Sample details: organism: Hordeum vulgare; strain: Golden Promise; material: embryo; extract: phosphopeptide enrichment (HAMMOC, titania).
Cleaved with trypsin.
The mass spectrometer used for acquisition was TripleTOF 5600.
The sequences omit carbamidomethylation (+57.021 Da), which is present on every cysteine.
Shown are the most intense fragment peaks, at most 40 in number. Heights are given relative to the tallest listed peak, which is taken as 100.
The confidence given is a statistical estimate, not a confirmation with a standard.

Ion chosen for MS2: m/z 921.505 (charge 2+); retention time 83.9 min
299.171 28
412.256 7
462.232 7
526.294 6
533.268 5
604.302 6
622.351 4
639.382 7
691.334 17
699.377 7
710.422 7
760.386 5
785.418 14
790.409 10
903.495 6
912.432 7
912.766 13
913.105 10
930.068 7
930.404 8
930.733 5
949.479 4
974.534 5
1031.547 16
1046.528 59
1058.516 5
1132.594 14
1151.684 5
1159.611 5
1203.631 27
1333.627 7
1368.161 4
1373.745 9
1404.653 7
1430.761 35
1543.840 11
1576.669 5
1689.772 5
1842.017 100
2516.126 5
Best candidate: NALIGGIATGALVSAASNNK
Assignment confidence: 99%
Calculated mass: 1841.0007 Da; Explained intensity: 65%; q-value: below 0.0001; Neutral mass: 1840.995 Da
Matched peaks:
m/z 462.232: y4
m/z 533.268: y5
m/z 604.302: y6
m/z 691.334: y7
m/z 790.409: y8
m/z 903.495: y9
m/z 974.534: y10
m/z 1031.547: y11
m/z 1132.594: y12
m/z 1203.631: y13
m/z 1373.745: y15
m/z 1430.761: y16
m/z 1543.840: y17
m/z 299.171: b3
m/z 412.256: b4
m/z 526.294: b6
m/z 639.382: b7
m/z 710.422: b8
m/z 1151.684: b13
m/z 622.351: b7-NH3
m/z 1842.017: precursor